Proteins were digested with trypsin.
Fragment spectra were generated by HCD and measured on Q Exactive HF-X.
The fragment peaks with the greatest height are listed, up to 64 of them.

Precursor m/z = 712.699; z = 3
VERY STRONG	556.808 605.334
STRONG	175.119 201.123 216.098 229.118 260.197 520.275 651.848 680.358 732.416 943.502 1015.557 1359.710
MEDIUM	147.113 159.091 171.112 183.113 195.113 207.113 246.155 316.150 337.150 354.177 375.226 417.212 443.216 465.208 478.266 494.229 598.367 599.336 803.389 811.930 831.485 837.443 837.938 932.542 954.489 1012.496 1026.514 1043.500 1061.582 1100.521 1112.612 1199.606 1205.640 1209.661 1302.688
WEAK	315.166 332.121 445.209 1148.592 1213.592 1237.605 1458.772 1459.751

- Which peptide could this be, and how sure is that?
  LDSFSQVGPGSETVTQKDLK (confidence 0.99)

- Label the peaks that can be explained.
  147.113 -> y1, 260.197 -> y2, 375.226 -> y3, 831.485 -> y7, 932.542 -> y8, 1061.582 -> y9, 1205.640 -> y11, 1302.688 -> y12, 651.848 -> y12(2+), 1359.710 -> y13, 680.358 -> y13(2+), 1458.772 -> y14, 837.443 -> y16(2+), 954.489 -> y18(2+), 229.118 -> b2, 316.150 -> b3, 445.209 -> b4-H2O, 201.123 -> a2, 315.166 -> internal SQV, 837.938 -> y16(2+) M+1

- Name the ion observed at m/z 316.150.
  mz=316.150; ion=b3; description=the first 3 residues (LDS), charge 1+

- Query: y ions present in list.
  y1, y2, y3, y7, y8, y9, y11, y12, y13, y14, y16 and y18.

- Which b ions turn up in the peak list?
  b2 and b3.